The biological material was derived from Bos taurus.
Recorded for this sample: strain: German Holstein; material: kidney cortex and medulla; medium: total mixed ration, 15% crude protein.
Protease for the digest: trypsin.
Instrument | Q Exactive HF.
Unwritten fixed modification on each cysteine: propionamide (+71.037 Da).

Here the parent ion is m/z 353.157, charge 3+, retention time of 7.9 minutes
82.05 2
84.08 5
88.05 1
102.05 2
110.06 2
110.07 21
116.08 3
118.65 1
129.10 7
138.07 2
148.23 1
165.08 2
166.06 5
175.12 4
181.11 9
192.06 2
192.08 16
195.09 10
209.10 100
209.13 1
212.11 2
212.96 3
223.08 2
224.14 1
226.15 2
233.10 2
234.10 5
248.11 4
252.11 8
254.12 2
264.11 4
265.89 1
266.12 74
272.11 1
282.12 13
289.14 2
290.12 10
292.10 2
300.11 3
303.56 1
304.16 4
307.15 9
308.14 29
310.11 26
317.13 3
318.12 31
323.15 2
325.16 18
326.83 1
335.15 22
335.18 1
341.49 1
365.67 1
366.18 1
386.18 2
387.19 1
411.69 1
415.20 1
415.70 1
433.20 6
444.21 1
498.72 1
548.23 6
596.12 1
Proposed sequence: HVEEDGESR
Est. probability: 35%
Next best: anything else (65%)
Measured neutral mass: 1056.449 Da
Peak identities:
175.12,y1 +R
282.12,y5++
366.18,b3 +HVE
248.11,b4++ +E
110.06,b2-H2O++
102.05,Imm-E
110.07,Imm-H